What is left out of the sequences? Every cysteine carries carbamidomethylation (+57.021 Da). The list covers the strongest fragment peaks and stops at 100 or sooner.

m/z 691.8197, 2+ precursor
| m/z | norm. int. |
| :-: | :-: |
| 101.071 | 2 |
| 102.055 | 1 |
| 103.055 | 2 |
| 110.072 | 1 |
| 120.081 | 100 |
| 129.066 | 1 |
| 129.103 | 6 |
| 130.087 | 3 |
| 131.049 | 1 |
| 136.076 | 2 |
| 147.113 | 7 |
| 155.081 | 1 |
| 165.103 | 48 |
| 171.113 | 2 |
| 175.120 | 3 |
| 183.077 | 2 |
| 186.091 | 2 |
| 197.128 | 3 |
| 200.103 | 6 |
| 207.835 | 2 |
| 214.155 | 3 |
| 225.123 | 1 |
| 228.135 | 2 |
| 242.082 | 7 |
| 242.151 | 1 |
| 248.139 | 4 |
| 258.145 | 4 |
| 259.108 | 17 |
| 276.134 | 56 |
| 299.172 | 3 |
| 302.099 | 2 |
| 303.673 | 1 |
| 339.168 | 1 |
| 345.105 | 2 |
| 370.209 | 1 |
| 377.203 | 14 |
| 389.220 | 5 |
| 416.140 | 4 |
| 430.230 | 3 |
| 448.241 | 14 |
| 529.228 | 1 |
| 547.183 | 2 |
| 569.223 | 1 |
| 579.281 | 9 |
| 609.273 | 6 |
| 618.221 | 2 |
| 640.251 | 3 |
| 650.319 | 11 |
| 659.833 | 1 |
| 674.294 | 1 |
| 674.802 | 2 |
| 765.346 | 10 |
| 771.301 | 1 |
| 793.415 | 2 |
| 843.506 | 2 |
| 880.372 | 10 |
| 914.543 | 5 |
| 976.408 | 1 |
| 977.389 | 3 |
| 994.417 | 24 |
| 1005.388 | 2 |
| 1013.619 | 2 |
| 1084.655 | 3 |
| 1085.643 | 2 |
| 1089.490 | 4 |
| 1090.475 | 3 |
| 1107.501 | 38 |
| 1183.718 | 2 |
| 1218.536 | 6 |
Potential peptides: {"FQLNDDAMATEK": "99%"}
Share of listed intensity explained: 75%
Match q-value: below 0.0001
Neutral mass: 1381.625 Da
Fragment annotation:
y1: 147.113
y3: 377.203
y4: 448.241
y5: 579.281
y6: 650.319
y7: 765.346
y8: 880.372
y9: 994.417
y10: 1107.501
b2: 276.134
b3: 389.220
y1-H2O: 129.103
y1-NH3: 130.087
y2-H2O: 258.145
y4-H2O: 430.230
y9-H2O: 976.408
y9-NH3: 977.389
y10-H2O: 1089.490
y10-NH3: 1090.475
y11-NH3: 1218.536
y11-H2O^2+: 609.273
b2-NH3: 259.108
a2: 248.139
int. QL-CO: 214.155
int. LN: 228.135
int. QL: 242.151
int. DDA: 302.099
int. NDD: 345.105
int. NDDA: 416.140
immonium Q: 101.071
immonium E: 102.055
immonium F: 120.081

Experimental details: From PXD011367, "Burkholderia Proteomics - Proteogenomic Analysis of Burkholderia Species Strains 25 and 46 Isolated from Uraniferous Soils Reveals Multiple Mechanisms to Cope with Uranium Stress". The origin of the sample is Burkholderia sp. H5.7(2011). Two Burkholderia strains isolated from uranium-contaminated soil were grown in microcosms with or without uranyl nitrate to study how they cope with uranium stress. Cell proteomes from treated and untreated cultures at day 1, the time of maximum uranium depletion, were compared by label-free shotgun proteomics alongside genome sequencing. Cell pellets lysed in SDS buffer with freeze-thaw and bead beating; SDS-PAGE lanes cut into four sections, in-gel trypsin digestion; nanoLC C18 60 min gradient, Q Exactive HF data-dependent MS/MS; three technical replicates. Sample details: strain: SRS-46; genome: SAMN08567954; material: cells; treatment: untreated (no uranium); dose: 0 µM uranium; time: 1 day; medium: 4 M medium with 0.04% yeast extract. Enzymatic digestion was performed using trypsin.